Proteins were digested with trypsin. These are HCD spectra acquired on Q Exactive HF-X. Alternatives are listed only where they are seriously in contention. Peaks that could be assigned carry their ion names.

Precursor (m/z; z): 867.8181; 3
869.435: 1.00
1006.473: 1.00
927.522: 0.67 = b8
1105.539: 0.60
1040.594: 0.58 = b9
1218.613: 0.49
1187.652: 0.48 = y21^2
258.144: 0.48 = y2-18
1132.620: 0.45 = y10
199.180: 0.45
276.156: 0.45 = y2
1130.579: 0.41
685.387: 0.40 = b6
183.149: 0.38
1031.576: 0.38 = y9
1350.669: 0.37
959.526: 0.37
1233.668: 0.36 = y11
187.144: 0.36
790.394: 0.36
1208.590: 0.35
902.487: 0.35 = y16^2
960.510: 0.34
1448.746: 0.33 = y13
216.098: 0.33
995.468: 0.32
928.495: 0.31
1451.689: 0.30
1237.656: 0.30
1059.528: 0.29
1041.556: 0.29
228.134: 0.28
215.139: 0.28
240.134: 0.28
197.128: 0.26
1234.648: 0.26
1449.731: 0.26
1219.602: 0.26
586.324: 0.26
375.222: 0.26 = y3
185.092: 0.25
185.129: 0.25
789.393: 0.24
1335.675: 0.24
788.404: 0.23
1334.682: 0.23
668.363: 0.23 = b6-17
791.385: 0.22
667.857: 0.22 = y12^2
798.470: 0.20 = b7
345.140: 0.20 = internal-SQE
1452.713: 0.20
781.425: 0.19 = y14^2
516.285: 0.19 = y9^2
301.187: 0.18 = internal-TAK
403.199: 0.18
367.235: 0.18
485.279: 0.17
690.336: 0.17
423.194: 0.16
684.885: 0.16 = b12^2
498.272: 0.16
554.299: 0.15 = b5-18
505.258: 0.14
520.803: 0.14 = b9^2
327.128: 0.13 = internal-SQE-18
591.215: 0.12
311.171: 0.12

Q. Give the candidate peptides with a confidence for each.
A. KVSQEILELLNTTTAKEQSIVEK
Conf.: 99%
Other possibilities: none found

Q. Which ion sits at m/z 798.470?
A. The peak at m/z 798.470 is b7: the first 7 residues (KVSQEIL), charge 1+.

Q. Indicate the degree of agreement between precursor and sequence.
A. Calculated m/z: 867.8164; error: +2.0 ppm.

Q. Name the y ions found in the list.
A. y2, y3, y9, y10, y11, y12, y13, y14, y16 and y21.